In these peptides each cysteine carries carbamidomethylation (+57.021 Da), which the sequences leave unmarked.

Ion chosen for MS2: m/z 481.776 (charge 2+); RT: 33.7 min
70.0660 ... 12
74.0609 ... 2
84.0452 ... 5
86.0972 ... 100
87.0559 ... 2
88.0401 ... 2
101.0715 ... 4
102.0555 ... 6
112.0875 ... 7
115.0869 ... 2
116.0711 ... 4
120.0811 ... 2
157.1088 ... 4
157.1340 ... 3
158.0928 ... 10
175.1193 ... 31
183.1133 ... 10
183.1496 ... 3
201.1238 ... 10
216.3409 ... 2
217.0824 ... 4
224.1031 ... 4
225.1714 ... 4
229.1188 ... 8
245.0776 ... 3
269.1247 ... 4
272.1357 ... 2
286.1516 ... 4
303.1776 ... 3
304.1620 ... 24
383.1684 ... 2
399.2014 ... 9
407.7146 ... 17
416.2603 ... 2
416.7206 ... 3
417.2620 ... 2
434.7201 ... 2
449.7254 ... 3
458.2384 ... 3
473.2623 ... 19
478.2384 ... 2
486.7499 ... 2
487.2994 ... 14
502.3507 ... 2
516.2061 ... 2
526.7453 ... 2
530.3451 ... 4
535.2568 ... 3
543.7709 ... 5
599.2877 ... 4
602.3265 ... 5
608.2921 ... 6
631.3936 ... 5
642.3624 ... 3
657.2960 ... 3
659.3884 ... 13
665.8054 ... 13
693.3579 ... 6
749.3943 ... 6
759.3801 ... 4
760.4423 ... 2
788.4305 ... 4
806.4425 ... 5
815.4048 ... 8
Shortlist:
1. RIFIEER	0.99
Monoisotopic mass: 961.5345 Da | Intensity explained: 55% | Bonds covered: 6 of 6 | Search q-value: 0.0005
Interpreted peaks: 84.0452 is imm E-H2O | 86.0972 is imm L/I | 102.0555 is imm E | 112.0875 is imm R-NH3 | 120.0811 is imm F | 157.1088 is y1-H2O | 158.0928 is y1-NH3 | 175.1193 is y1 | 286.1516 is y2-H2O | 304.1620 is y2 | 417.2620 is b3 | 473.2623 is p-NH3++ | 502.3507 is a4 | 530.3451 is b4 | 631.3936 is a5 | 642.3624 is b5-NH3 | 659.3884 is b5 | 693.3579 is y5 | 788.4305 is b6 | 806.4425 is y6

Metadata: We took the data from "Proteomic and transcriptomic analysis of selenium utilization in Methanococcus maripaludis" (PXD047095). In terms of species, the sample is from Methanococcus maripaludis. The sample: strain: JJ (DSM 2067); genome: CP026606; material: cells; medium: McSe medium. Digestion was done with trypsin. Fragmentation: HCD; instrument: Q Exactive.